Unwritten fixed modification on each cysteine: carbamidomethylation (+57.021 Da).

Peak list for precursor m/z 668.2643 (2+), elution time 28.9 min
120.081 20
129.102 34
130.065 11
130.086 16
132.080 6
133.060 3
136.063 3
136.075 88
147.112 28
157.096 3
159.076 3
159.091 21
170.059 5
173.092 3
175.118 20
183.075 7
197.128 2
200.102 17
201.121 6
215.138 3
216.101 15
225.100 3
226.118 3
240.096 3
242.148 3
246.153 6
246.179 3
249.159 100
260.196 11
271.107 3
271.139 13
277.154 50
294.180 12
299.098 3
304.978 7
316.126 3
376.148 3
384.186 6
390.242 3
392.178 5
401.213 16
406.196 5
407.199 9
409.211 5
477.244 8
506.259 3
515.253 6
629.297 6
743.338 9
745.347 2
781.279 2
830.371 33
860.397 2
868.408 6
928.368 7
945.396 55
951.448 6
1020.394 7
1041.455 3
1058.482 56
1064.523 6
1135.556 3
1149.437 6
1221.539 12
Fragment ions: 129.102 y1-18, 147.112 y1, 159.091 Imm-W, 130.086 y1-17, 477.244 y4, 1020.394 y8, 1149.437 y9, 316.126 b2, 246.179 y2, 745.347 y6
First choice: WECDMHCAVK [90%]
PTMs: only the fixed ones
Elemental formula: C55H82N16O17S3
Precursor mass error: -4.9 ppm
Explained intensity: 16%
Cleavages seen: 6 of 9
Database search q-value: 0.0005
Protein: RING finger protein 17 (Rnf17, Q99MV7)
Residues: 986-995
Protein's organism: Mus musculus
Residues the ladder does not order: C3-D4, M5-H6, C7-A8

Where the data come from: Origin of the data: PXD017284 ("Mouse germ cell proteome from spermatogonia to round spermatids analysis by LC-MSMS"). Species sampled: Mus musculus. Sample details: material: male germ cells; fraction: fraction 1. Digestion of the proteins employed trypsin. MS2 spectra: HCD, acquired on Q Exactive HF.